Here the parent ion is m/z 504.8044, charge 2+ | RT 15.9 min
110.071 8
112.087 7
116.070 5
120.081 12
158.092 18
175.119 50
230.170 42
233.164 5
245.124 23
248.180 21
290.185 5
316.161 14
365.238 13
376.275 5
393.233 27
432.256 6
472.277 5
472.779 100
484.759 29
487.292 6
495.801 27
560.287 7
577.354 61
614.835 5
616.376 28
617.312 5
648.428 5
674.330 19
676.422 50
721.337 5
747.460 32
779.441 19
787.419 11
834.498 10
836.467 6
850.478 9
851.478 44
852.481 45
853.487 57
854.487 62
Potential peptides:
* [TMT6plex]-YLAVASR, probability 95%
Matched intensity: 45%
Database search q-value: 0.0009
Protein match: Cytochrome b-c1 complex subunit 2, mitochondrial (CTHT_0007240, G0RYM7)
Residues: 491-497
Species: Chaetomium thermophilum
Precursor neutral mass: 1007.594 Da
Stretches of unproven order: L2-A3
Fragment matches: 112.087: Imm-R-NH3, 158.092: y1-NH3, 175.119: y1, 230.170: whole tag, 245.124: y2-NH3, 316.161: y3-NH3, 365.238: a1, 393.233: b1, 432.256: y4, 495.801: parent-H2O++, 577.354: b3, 616.376: y6, 648.428: a4, 676.422: b4, 747.460: b5, 834.498: b6

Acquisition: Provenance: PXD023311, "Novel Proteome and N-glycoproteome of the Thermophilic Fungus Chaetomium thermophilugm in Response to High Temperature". The biological source of the sample is Thermochaetoides thermophila. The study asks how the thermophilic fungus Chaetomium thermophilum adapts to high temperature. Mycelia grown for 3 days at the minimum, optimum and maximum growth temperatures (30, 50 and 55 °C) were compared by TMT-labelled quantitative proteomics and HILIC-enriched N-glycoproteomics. Sample conditions: strain: CGMCC 3.17990; material: mycelium; medium: CCM medium; time: 3 days growth; temperature: 30, 50 and 55 °C mixed in one TMT set; fraction: 10. Cleavage enzyme: trypsin. Fragmentation by HCD; spectra measured on Q Exactive Plus.